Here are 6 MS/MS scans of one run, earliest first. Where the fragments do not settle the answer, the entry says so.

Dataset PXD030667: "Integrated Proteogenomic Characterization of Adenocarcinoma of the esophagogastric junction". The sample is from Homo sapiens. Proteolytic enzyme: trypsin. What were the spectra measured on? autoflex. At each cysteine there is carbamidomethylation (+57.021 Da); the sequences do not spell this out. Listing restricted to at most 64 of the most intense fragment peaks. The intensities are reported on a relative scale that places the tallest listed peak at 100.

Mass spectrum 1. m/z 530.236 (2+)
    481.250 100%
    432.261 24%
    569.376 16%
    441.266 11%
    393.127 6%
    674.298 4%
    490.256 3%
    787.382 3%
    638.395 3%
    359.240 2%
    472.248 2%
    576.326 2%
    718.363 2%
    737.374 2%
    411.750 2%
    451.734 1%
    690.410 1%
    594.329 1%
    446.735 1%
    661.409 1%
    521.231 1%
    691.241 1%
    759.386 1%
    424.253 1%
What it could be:
1. S(+79.97)RS(+79.97)PLAIR - 99%
Chemical formula: C38H72N14O17P2
Calculated monoisotopic mass: 1058.4675 Da
Protein: Serine/arginine repetitive matrix protein 2 (SRRM2, Q9UQ35)
Protein positions: 2044-2051
Precursor neutral mass: 1058.457 Da
Residues the ladder does not order: R2-S3, P4-L5, A6-R8
Peak identities:
    481.250 100% <prec-H3PO4^2>
    432.261 24% <unknown>
    569.376 16% <y5>
    441.266 11% <unknown>
    393.127 6% <b3-H3PO4>
    674.298 4% <b6-H3PO4>
    490.256 3% <unknown>
    787.382 3% <b7-H3PO4>
    638.395 3% <y6-H3PO4>
    359.240 2% <y3>
    472.248 2% <unknown>
    576.326 2% <unknown>
    718.363 2% <y6-H2O>
    737.374 2% <unknown>
    411.750 2% <unknown>
    451.734 1% <unknown>
    690.410 1% <unknown>
    594.329 1% <unknown>
    446.735 1% <y7^2>
    661.409 1% <unknown>
    521.231 1% <prec-H2O^2>
    691.241 1% <unknown>
    759.386 1% <unknown>
    424.253 1% <unknown>

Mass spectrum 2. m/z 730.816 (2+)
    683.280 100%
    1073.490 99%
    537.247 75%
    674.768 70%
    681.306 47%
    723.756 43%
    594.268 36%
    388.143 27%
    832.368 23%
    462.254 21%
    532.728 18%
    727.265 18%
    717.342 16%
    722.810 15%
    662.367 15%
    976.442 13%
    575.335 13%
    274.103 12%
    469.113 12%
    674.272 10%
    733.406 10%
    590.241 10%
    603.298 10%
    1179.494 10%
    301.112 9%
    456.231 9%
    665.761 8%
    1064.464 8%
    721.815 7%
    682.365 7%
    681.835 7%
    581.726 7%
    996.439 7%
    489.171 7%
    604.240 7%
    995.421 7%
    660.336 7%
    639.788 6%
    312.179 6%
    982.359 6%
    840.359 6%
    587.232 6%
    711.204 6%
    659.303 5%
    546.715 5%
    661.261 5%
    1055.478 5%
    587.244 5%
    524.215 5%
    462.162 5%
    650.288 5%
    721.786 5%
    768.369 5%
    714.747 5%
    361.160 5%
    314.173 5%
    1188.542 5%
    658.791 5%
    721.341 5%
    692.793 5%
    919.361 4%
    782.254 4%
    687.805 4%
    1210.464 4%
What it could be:
1. SGENPY(+79.97)ASIDISK - 99%
Chemical formula: C59H94N15O26P
Calculated monoisotopic mass: 1459.6232 Da
Protein: Angiotensin-converting enzyme 2 (ACE2, Q9BYF1)
Protein positions: 776-788
Precursor neutral mass: 1459.617 Da
Residues the ladder does not order: S1-G2, D10-K13
Peak identities:
    683.280 100% <unknown>
    1073.490 99% <y9>
    537.247 75% <y9^2>
    674.768 70% <unknown>
    681.306 47% <unknown>
    723.756 43% <unknown>
    594.268 36% <y10^2>
    388.143 27% <b4>
    832.368 23% <unknown>
    462.254 21% <y4>
    532.728 18% <unknown>
    727.265 18% <int. PY(+79.97)ASID>
    717.342 16% <unknown>
    722.810 15% <unknown>
    662.367 15% <y6>
    976.442 13% <y8>
    575.335 13% <y5>
    274.103 12% <b3>
    469.113 12% <unknown>
    674.272 10% <unknown>
    733.406 10% <y7>
    590.241 10% <unknown>
    603.298 10% <unknown>
    1179.494 10% <unknown>
    301.112 9% <int. GEN>
    456.231 9% <unknown>
    665.761 8% <unknown>
    1064.464 8% <unknown>
    721.815 7% <prec-H2O^2>
    682.365 7% <unknown>
    681.835 7% <prec-H3PO4^2>
    581.726 7% <unknown>
    996.439 7% <unknown>
    489.171 7% <unknown>
    604.240 7% <unknown>
    995.421 7% <unknown>
    660.336 7% <unknown>
    639.788 6% <unknown>
    312.179 6% <unknown>
    982.359 6% <b9-NH3>
    840.359 6% <unknown>
    587.232 6% <unknown>
    711.204 6% <b6-NH3>
    659.303 5% <unknown>
    546.715 5% <unknown>
    661.261 5% <unknown>
    1055.478 5% <y9-H2O>
    587.244 5% <unknown>
    524.215 5% <unknown>
    462.162 5% <unknown>
    650.288 5% <unknown>
    721.786 5% <unknown>
    768.369 5% <unknown>
    714.747 5% <unknown>
    361.160 5% <unknown>
    314.173 5% <unknown>
    1188.542 5% <unknown>
    658.791 5% <y11^2>
    721.341 5% <unknown>
    692.793 5% <unknown>
    919.361 4% <unknown>
    782.254 4% <unknown>
    687.805 4% <unknown>
    1210.464 4% <b11-NH3>

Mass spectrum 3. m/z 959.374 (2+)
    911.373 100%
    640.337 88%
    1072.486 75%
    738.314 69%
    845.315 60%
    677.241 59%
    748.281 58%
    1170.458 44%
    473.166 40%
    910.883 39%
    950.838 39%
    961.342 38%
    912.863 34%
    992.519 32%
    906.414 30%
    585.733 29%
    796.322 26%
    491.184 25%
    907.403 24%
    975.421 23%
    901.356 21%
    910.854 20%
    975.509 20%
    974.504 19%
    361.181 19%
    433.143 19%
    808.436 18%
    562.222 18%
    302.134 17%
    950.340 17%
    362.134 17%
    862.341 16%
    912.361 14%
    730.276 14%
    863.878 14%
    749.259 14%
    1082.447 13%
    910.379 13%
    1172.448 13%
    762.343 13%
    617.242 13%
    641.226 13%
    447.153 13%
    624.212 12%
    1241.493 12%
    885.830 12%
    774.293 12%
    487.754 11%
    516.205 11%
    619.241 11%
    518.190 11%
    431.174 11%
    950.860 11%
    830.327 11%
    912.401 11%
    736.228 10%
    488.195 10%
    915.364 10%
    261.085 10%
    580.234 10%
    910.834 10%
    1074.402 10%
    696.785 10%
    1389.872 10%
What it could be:
1. METEADAPS(+79.97)PAPS(+79.97)LGER - 99%
Chemical formula: C72H118N20O35P2S
Calculated monoisotopic mass: 1916.7264 Da
Protein: Chromodomain-helicase-DNA-binding protein 3 (CHD3, Q12873)
Protein positions: 1593-1609
Precursor neutral mass: 1916.733 Da
Residues the ladder does not order: M1-T3, P8-S9, P10-A11, P12-L14, G15-R17
Peak identities:
    911.373 100% <unknown>
    640.337 88% <y6-H3PO4>
    1072.486 75% <y10-H3PO4>
    738.314 69% <y6>
    845.315 60% <unknown>
    677.241 59% <b6>
    748.281 58% <b7>
    1170.458 44% <y10>
    473.166 40% <b4-H2O>
    910.883 39% <unknown>
    950.838 39% <unknown>
    961.342 38% <unknown>
    912.863 34% <unknown>
    992.519 32% <unknown>
    906.414 30% <y8>
    585.733 29% <y10^2>
    796.322 26% <unknown>
    491.184 25% <b4>
    907.403 24% <unknown>
    975.421 23% <y9-H3PO4>
    901.356 21% <unknown>
    910.854 20% <unknown>
    975.509 20% <unknown>
    974.504 19% <unknown>
    361.181 19% <y3>
    433.143 19% <unknown>
    808.436 18% <y8-H3PO4>
    562.222 18% <b5>
    302.134 17% <int. TEA>
    950.340 17% <unknown>
    362.134 17% <b3>
    862.341 16% <unknown>
    912.361 14% <unknown>
    730.276 14% <b7-H2O>
    863.878 14% <unknown>
    749.259 14% <unknown>
    1082.447 13% <b11-H3PO4>
    910.379 13% <prec-H3PO4^2>
    1172.448 13% <unknown>
    762.343 13% <unknown>
    617.242 13% <unknown>
    641.226 13% <unknown>
    447.153 13% <unknown>
    624.212 12% <unknown>
    1241.493 12% <y11>
    885.830 12% <unknown>
    774.293 12% <unknown>
    487.754 11% <unknown>
    516.205 11% <unknown>
    619.241 11% <unknown>
    518.190 11% <unknown>
    431.174 11% <int. ETEA>
    950.860 11% <prec-NH3^2>
    830.327 11% <unknown>
    912.401 11% <unknown>
    736.228 10% <unknown>
    488.195 10% <unknown>
    915.364 10% <unknown>
    261.085 10% <unknown>
    580.234 10% <unknown>
    910.834 10% <unknown>
    1074.402 10% <unknown>
    696.785 10% <unknown>
    1389.872 10% <unknown>

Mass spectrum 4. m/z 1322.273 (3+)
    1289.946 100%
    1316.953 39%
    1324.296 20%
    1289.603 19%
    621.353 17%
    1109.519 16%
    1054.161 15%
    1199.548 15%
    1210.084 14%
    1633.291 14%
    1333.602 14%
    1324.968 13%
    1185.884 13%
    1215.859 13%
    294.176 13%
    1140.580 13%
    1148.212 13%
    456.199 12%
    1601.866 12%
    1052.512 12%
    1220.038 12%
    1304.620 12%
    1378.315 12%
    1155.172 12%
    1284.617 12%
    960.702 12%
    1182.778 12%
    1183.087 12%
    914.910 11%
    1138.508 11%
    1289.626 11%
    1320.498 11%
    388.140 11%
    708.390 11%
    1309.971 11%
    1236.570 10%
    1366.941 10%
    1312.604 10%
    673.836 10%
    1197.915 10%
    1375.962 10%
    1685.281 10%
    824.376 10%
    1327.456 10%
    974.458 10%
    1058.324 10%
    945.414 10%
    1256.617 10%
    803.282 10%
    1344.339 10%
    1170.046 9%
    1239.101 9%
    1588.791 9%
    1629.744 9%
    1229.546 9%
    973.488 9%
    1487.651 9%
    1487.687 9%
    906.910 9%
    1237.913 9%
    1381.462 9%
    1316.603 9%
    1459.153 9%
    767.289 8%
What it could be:
1. AWLLHSGPEGPGTLDTDDRSEQEGSTLSVIS(+79.97)ATSSAGR - 15%
2. AWLLHSGPEGPGTLDTDDRSEQEGSTLS(+79.97)VISATSSAGR - 10%
3. AWLLHSGPEGPGTLDTDDRSEQEGSTLSVISATS(+79.97)SAGR - 10%
4. AWLLHSGPEGPGTLDTDDRSEQEGSTLSVISATSS(+79.97)AGR - 5%
5. other - 60%
The fragments leave the site open.
Precursor neutral mass: 3963.797 Da
Peak identities, taking the likeliest candidate:
    1289.946 100% <unknown>
    1316.953 39% <unknown>
    1324.296 20% <unknown>
    1289.603 19% <unknown>
    621.353 17% <b5>
    1109.519 16% <y21^2>
    1054.161 15% <unknown>
    1199.548 15% <unknown>
    1210.084 14% <unknown>
    1633.291 14% <unknown>
    1333.602 14% <unknown>
    1324.968 13% <unknown>
    1185.884 13% <unknown>
    1215.859 13% <unknown>
    294.176 13% <unknown>
    1140.580 13% <unknown>
    1148.212 13% <unknown>
    456.199 12% <y9-H2O^2>
    1601.866 12% <unknown>
    1052.512 12% <unknown>
    1220.038 12% <unknown>
    1304.620 12% <unknown>
    1378.315 12% <unknown>
    1155.172 12% <unknown>
    1284.617 12% <unknown>
    960.702 12% <unknown>
    1182.778 12% <unknown>
    1183.087 12% <unknown>
    914.910 11% <unknown>
    1138.508 11% <unknown>
    1289.626 11% <prec-H3PO4^3>
    1320.498 11% <unknown>
    388.140 11% <unknown>
    708.390 11% <b6>
    1309.971 11% <unknown>
    1236.570 10% <y36^3>
    1366.941 10% <unknown>
    1312.604 10% <y13-NH3>
    673.836 10% <unknown>
    1197.915 10% <unknown>
    1375.962 10% <unknown>
    1685.281 10% <b32-H2O^2>
    824.376 10% <unknown>
    1327.456 10% <unknown>
    974.458 10% <unknown>
    1058.324 10% <unknown>
    945.414 10% <unknown>
    1256.617 10% <unknown>
    803.282 10% <unknown>
    1344.339 10% <unknown>
    1170.046 9% <unknown>
    1239.101 9% <unknown>
    1588.791 9% <unknown>
    1629.744 9% <unknown>
    1229.546 9% <unknown>
    973.488 9% <b9-H2O>
    1487.651 9% <y29^2>
    1487.687 9% <unknown>
    906.910 9% <unknown>
    1237.913 9% <unknown>
    1381.462 9% <unknown>
    1316.603 9% <prec-NH3^3>
    1459.153 9% <y28^2>
    767.289 8% <unknown>

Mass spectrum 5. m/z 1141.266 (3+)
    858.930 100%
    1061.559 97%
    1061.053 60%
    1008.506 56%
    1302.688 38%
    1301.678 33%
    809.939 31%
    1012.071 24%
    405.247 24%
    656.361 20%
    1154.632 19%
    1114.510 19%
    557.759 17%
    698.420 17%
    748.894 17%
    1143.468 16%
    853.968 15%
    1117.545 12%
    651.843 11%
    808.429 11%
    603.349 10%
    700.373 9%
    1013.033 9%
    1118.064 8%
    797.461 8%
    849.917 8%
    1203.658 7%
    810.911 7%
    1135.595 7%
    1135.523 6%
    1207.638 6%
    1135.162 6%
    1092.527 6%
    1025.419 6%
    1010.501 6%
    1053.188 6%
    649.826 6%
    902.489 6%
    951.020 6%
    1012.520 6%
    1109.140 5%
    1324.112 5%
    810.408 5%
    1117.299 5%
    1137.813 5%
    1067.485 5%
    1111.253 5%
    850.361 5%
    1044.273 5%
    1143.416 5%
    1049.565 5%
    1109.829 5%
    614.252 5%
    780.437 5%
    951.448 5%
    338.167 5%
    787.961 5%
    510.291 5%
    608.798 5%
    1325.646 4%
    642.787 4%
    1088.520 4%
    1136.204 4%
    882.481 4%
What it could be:
1. AQHLSATVAEPPVPPPLPPPTPLPPPS(+79.97)PPSEVK - 90%
Chemical formula: C156H246N37O47P
Calculated monoisotopic mass: 3420.7734 Da
Protein: Zinc finger protein 526 (ZNF526, Q8TF50)
Protein positions: 161-193
Precursor neutral mass: 3420.776 Da
Residues the ladder does not order: A1-V8, A9-E10, P11-V13, P15-L17, P19-T21, P22-L23, P24-S27, P28-K33
Peak identities:
    858.930 100% <y16^2>
    1061.559 97% <y20^2 M+1>
    1061.053 60% <y20^2>
    1008.506 56% <b10>
    1302.688 38% <b13 M+1>
    1301.678 33% <b13>
    809.939 31% <y16-H3PO4^2>
    1012.071 24% <y20-H3PO4^2>
    405.247 24% <int. PPPL>
    656.361 20% <y6>
    1154.632 19% <b23^2>
    1114.510 19% <y10>
    557.759 17% <y10^2>
    698.420 17% <unknown>
    748.894 17% <unknown>
    1143.468 16% <unknown>
    853.968 15% <unknown>
    1117.545 12% <unknown>
    651.843 11% <unknown>
    808.429 11% <b8>
    603.349 10% <int. PLPPPT>
    700.373 9% <unknown>
    1013.033 9% <unknown>
    1118.064 8% <unknown>
    797.461 8% <unknown>
    849.917 8% <y16-H2O^2>
    1203.658 7% <unknown>
    810.911 7% <y15^2 M+1>
    1135.595 7% <prec-NH3^3>
    1135.523 6% <unknown>
    1207.638 6% <y23^2>
    1135.162 6% <unknown>
    1092.527 6% <unknown>
    1025.419 6% <unknown>
    1010.501 6% <unknown>
    1053.188 6% <unknown>
    649.826 6% <unknown>
    902.489 6% <unknown>
    951.020 6% <unknown>
    1012.520 6% <y19^2>
    1109.140 5% <unknown>
    1324.112 5% <unknown>
    810.408 5% <y15^2>
    1117.299 5% <unknown>
    1137.813 5% <unknown>
    1067.485 5% <unknown>
    1111.253 5% <unknown>
    850.361 5% <unknown>
    1044.273 5% <unknown>
    1143.416 5% <unknown>
    1049.565 5% <b21^2>
    1109.829 5% <unknown>
    614.252 5% <unknown>
    780.437 5% <a8>
    951.448 5% <unknown>
    338.167 5% <unknown>
    787.961 5% <unknown>
    510.291 5% <unknown>
    608.798 5% <unknown>
    1325.646 4% <unknown>
    642.787 4% <unknown>
    1088.520 4% <b11-NH3>
    1136.204 4% <unknown>
    882.481 4% <unknown>

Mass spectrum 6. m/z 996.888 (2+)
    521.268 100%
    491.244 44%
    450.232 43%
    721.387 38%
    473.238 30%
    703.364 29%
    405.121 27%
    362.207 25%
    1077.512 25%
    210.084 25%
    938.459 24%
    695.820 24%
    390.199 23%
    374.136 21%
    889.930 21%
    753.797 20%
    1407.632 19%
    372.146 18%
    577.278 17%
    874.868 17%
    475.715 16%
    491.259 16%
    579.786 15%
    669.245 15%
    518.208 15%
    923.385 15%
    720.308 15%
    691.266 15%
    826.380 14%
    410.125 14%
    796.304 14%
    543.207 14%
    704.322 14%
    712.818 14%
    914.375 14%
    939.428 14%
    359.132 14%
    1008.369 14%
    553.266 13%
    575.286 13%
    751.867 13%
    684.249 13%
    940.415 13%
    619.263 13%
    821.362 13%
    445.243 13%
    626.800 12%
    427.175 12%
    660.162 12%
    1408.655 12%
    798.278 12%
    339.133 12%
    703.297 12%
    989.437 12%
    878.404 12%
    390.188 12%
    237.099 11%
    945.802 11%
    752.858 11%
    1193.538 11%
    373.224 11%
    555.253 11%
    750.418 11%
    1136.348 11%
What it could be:
1. (+42.01)-SFLTNDASS(+79.97)ESIASFS(+79.97)K - 35%
2. (+42.01)-SFLTNDAS(+79.97)SESIASFS(+79.97)K - 30%
3. (+42.01)-SFLTNDASS(+79.97)ESIAS(+79.97)FSK - 10%
4. (+42.01)-SFLTNDAS(+79.97)SESIAS(+79.97)FSK - 10%
The fragments leave the site open.
Protein: Isoform 2 of STE20-related kinase adapter protein alpha (STRADA, Q7RTN6-2)
Protein positions: 2-18
Precursor neutral mass: 1991.761 Da
Peak identities, taking the likeliest candidate:
    521.268 100% <y5-H3PO4>
    491.244 44% <b4>
    450.232 43% <y4-H3PO4>
    721.387 38% <y7-H3PO4>
    473.238 30% <b4-H2O>
    703.364 29% <unknown>
    405.121 27% <unknown>
    362.207 25% <a3>
    1077.512 25% <unknown>
    210.084 25% <unknown>
    938.459 24% <unknown>
    695.820 24% <unknown>
    390.199 23% <b3>
    374.136 21% <unknown>
    889.930 21% <unknown>
    753.797 20% <unknown>
    1407.632 19% <unknown>
    372.146 18% <unknown>
    577.278 17% <unknown>
    874.868 17% <unknown>
    475.715 16% <unknown>
    491.259 16% <unknown>
    579.786 15% <unknown>
    669.245 15% <unknown>
    518.208 15% <unknown>
    923.385 15% <y16-H2O^2>
    720.308 15% <b6>
    691.266 15% <unknown>
    826.380 14% <unknown>
    410.125 14% <unknown>
    796.304 14% <unknown>
    543.207 14% <unknown>
    704.322 14% <unknown>
    712.818 14% <unknown>
    914.375 14% <unknown>
    939.428 14% <unknown>
    359.132 14% <unknown>
    1008.369 14% <unknown>
    553.266 13% <unknown>
    575.286 13% <unknown>
    751.867 13% <unknown>
    684.249 13% <unknown>
    940.415 13% <unknown>
    619.263 13% <unknown>
    821.362 13% <unknown>
    445.243 13% <unknown>
    626.800 12% <unknown>
    427.175 12% <unknown>
    660.162 12% <unknown>
    1408.655 12% <unknown>
    798.278 12% <unknown>
    339.133 12% <unknown>
    703.297 12% <b6-NH3>
    989.437 12% <unknown>
    878.404 12% <b8>
    390.188 12% <unknown>
    237.099 11% <unknown>
    945.802 11% <unknown>
    752.858 11% <unknown>
    1193.538 11% <unknown>
    373.224 11% <unknown>
    555.253 11% <unknown>
    750.418 11% <unknown>
    1136.348 11% <unknown>